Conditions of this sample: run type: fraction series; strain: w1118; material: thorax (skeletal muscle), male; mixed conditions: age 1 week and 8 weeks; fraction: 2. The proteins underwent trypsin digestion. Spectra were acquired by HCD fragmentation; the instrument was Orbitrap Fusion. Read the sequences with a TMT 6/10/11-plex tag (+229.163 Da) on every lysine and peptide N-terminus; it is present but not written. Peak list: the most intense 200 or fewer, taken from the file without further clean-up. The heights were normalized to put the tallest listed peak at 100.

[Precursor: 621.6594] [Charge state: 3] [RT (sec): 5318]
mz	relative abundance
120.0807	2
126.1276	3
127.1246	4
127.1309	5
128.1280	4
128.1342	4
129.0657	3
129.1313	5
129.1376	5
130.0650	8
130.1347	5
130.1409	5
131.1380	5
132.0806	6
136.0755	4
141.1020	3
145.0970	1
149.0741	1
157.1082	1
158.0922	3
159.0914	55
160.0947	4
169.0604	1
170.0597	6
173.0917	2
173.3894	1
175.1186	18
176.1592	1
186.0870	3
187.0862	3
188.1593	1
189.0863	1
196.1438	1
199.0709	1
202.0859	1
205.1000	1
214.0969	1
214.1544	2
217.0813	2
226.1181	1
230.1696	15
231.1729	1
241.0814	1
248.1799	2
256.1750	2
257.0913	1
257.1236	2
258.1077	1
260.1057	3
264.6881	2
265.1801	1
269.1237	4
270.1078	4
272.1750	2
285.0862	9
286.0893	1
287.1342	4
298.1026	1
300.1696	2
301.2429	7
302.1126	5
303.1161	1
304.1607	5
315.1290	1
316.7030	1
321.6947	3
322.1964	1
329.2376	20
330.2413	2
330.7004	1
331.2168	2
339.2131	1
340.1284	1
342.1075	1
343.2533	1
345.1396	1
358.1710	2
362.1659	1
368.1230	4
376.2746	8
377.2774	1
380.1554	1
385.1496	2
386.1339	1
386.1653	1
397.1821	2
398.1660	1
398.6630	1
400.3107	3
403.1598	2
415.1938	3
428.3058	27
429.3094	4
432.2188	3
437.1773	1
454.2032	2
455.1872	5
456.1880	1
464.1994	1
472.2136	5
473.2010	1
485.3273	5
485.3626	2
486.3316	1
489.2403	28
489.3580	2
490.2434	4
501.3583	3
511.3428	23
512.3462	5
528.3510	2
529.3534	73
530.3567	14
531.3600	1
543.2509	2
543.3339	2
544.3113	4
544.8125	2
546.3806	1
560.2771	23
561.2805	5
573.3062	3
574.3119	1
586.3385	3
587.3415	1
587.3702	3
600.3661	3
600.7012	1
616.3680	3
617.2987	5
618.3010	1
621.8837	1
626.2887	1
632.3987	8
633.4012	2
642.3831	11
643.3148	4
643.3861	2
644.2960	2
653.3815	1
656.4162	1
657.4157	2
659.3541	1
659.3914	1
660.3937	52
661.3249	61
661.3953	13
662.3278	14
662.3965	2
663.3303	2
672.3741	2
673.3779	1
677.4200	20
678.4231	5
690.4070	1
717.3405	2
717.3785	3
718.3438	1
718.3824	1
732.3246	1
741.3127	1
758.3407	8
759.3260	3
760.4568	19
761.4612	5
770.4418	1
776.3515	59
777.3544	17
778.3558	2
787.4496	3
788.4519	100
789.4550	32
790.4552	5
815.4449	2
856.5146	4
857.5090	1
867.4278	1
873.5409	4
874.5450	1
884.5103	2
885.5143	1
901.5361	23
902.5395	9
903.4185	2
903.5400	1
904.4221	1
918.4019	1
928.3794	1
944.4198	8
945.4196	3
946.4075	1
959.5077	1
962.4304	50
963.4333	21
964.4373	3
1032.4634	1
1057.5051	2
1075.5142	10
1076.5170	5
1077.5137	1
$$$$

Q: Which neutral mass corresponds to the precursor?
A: The neutral mass is 1861.956 Da, from (m/z − 1.00728) × 3.

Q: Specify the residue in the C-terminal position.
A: Arginine, written R.

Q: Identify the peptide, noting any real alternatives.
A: VVTMQIWDTAGQER, probability 0.99

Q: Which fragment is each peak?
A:
b5	788.45
b3	529.35
y6	661.32
y7	776.35
Imm-W	159.09
b4	660.39
y8	962.43
b5 iso1	789.46
y4	489.24
b2	428.31
y5	560.28
b6	901.54
b3-H2O	511.34
y8 iso1	963.43
b1	329.24
a5	760.46
y1	175.12
y7 iso1	777.35
whole tag	230.17
b3 iso1	530.36
y6 iso1	662.33
b4 iso1	661.40
b4-H2O	642.38
y9	1075.51
b6 iso1	902.54
y7-H2O	758.34
a4	632.40
y8-H2O	944.42
a1	301.24
a5 iso1	761.46
internal WD	302.11
reporter	129.13
y9 iso1	1076.52
reporter	130.14
b3-H2O iso1	512.35
reporter	127.13
b5 iso2	790.46
y2	304.16
reporter	130.13
y4-NH3	472.21
reporter	129.14
y5 iso1	561.28
reporter	131.14
y2-NH3	287.13
a6	873.54
Imm-W iso1	160.09
reporter	128.13
y4 iso1	490.24
b2 iso1	429.31
reporter	128.13
y6-H2O	643.31
reporter	127.12
reporter	126.13
y8 iso2	964.44
y1-NH3	158.09
y8-H2O iso1	945.42
y3	432.22
internal GQ	186.09
a2	400.31
internal AG	129.07
y7-NH3	759.33
internal MQ	260.11
a3	501.36
y3-NH3	415.19
b4-H2O iso1	643.39
internal WDT-H2O	385.15
internal WDT	403.16
y6-NH3	644.30
y7 iso2	778.36
internal IW-CO	272.18
y5-NH3	543.25
internal AGQ	257.12
b6-NH3	884.51
internal TA	173.09
y6 iso2	663.33
b1 iso1	330.24
a4 iso1	633.40
internal DT	217.08
y9-H2O	1057.51
b4 iso2	662.40
internal IW	300.17
internal TAGQ	358.17
internal GQE	315.13
internal TA-CO	145.10
b6 iso2	903.54
internal DT-H2O	199.07
a6 iso1	874.55
b3 iso2	531.36
internal AGQE	386.17
internal QE	258.11
y1-H2O	157.11
internal DT-CO	189.09
internal DTAG	345.14
y9 iso2	1077.51
whole tag iso1	231.17
b6-NH3 iso1	885.51
internal WD iso1	303.12
b5-H2O	770.44
y8-NH3^2+	473.20

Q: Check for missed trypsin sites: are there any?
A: It has none.

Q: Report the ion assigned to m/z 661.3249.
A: You are looking at y6 at m/z 661.3249, which corresponds to the last 6 residues (TAGQER), charge 1+.

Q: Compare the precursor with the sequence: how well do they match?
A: The theoretical m/z is 621.6593, which gives an error of +0.2 ppm.

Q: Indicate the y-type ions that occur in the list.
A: y1, y2, y3, y4, y5, y6, y7, y8 and y9.